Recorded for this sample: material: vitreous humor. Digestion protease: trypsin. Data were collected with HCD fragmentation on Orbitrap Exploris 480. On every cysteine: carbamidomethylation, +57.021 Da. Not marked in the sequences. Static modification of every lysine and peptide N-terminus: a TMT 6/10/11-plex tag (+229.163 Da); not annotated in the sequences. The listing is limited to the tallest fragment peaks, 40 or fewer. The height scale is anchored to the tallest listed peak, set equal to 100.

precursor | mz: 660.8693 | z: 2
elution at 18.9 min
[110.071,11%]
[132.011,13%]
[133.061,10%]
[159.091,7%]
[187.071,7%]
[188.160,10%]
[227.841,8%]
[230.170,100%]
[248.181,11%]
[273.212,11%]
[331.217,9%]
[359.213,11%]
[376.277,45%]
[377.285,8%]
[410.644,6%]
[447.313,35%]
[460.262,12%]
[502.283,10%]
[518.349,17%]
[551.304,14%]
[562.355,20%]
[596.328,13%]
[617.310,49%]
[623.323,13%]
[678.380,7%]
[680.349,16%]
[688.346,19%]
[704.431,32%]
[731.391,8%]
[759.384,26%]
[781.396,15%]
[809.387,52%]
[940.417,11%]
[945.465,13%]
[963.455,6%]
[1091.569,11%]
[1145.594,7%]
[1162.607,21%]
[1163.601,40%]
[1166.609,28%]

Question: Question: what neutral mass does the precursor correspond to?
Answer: Take the m/z, subtract 1.00728, multiply what remains by 2, and you get 1319.724 Da.

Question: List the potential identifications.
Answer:
1) GGSADAAWK 98%

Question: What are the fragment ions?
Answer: 159.091 -> imm(W), 230.170 -> whole tag, 376.277 -> y1, 502.283 -> b4, 562.355 -> y2, 617.310 -> b5, 688.346 -> b6, 704.431 -> y4, 731.391 -> a7, 759.384 -> b7, 945.465 -> b8

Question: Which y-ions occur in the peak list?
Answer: y1, y2 and y4.

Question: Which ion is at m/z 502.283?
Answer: m/z 502.283 is identified as b4, representing the first 4 residues (GGSA), charge 1+.

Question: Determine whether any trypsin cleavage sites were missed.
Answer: None were missed.